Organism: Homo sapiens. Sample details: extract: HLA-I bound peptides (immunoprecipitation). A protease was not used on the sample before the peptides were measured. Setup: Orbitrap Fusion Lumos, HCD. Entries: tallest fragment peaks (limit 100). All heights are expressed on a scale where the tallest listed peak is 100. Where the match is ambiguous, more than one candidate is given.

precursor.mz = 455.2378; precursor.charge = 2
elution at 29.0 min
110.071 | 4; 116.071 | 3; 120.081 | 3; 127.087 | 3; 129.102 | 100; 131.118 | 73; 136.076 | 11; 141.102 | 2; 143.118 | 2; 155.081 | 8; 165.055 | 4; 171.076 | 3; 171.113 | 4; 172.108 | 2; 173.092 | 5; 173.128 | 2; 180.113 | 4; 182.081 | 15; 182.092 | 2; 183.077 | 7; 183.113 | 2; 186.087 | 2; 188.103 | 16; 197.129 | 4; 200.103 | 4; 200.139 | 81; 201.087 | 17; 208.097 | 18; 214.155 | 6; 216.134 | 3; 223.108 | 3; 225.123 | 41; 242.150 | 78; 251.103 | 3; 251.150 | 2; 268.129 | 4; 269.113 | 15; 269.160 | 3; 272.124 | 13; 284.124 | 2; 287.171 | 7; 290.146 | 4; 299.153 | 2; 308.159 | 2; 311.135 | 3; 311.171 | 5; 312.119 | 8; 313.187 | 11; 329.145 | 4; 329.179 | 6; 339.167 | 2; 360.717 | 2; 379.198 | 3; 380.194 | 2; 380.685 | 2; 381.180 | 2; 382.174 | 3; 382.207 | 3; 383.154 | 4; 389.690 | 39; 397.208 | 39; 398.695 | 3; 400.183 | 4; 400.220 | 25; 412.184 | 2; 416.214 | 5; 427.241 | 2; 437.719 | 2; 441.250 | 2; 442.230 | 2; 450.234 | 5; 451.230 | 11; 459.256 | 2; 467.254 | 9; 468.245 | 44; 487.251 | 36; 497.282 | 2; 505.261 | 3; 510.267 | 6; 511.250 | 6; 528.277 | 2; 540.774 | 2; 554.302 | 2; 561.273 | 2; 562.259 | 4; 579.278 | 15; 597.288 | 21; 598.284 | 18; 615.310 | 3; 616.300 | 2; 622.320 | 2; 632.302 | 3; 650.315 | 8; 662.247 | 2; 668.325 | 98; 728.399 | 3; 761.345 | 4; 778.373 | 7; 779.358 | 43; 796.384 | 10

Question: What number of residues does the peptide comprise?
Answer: Length: 8 residues.

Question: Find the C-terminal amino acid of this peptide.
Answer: Residue: tyrosine (Y).

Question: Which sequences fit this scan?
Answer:
- LQAEAKSY	0.99

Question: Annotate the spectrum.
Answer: y1 at 182.081 | y2 at 269.113 | y3 at 397.208 | y4 at 468.245 | y5 at 597.288 | y6 at 668.325 | y7 at 796.384 | y7++ at 398.695 | b2 at 242.150 | b3 at 313.187 | b4 at 442.230 | b7 at 728.399 | y2-H2O at 251.103 | y3-H2O at 379.198 | y4-H2O at 450.234 | y5-H2O at 579.278 | y5-H2O++ at 290.146 | y6-H2O at 650.315 | y7-H2O at 778.373 | y7-NH3 at 779.358 | y7-H2O++ at 389.690 | b2-NH3 at 225.123 | a2 at 214.155 | int QA-CO at 172.108 | int AE-CO at 173.092 | int AE-H2O at 183.077 | int QA at 200.103 | int AK at 200.139 | int AE at 201.087 | int KS at 216.134 | int AKS-H2O at 269.160 | int AEA at 272.124 | int AKS at 287.171 | int QAE-H2O at 311.135 | int EAK-H2O at 311.171 | int QAE at 329.145 | int EAK at 329.179 | int QAEA at 400.183 | int AEAK at 400.220 | int EAKS at 416.214 | Imm-Y at 136.076

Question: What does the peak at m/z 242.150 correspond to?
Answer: The ion at m/z 242.150 is b2, corresponding to the first 2 residues (LQ), charge 1+.

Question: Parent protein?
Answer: Apolipoprotein A-II (APOA2, P02652), residues 57 to 64.